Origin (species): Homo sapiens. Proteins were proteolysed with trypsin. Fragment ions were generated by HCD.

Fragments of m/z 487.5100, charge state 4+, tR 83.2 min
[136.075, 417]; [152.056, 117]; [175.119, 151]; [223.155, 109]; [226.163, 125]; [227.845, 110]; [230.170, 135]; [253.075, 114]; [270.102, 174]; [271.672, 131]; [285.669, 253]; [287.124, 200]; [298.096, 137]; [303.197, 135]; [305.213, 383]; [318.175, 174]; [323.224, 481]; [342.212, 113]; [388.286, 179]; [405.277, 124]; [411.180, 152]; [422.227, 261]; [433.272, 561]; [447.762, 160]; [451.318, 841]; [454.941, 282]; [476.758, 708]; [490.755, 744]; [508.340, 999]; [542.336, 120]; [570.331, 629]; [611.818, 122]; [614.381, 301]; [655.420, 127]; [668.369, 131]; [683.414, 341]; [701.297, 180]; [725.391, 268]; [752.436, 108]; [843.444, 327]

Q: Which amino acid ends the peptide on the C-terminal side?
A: Residue: lysine (K).

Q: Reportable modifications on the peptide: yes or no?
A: Yes, this peptide carries a TMTpro tag on the N-terminus, carbamidomethylation on C4, carbamidomethylation on C9 and a TMTpro tag on K11.

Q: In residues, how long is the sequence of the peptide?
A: 11 residues in total.

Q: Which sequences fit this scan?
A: (tmtpro)-QHIC(cam)HIEGC(cam)GK(tmtpro)
Reliability: 99%

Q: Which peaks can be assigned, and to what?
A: 508.34 (y2) | 451.32 (y1) | 490.76 (b5++) | 570.33 (b2) | 433.27 (b1) | 305.21 (intact tag) | 683.41 (b3) | 843.44 (b4) | 725.39 (y4) | 422.23 (b4++) | 285.67 (b2++) | 270.10 (int. C(cam)H-CO) | 411.18 (int. HIC(cam)) | 298.10 (int. C(cam)H) | 668.37 (y3) | 655.42 (a3) | 226.16 (y1++) | 405.28 (a1) | 611.82 (b7++) | 542.34 (a2) | 342.21 (b3++)

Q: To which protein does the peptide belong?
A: Transcription factor Sp4 (SP4, Q02446), residues 646 to 656.

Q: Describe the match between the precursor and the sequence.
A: The theoretical value, m/z 487.5101, yields a relative error of -0.1 ppm.

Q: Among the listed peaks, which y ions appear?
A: y1, y2, y3 and y4.

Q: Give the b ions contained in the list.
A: b1, b2, b3, b4, b5 and b7.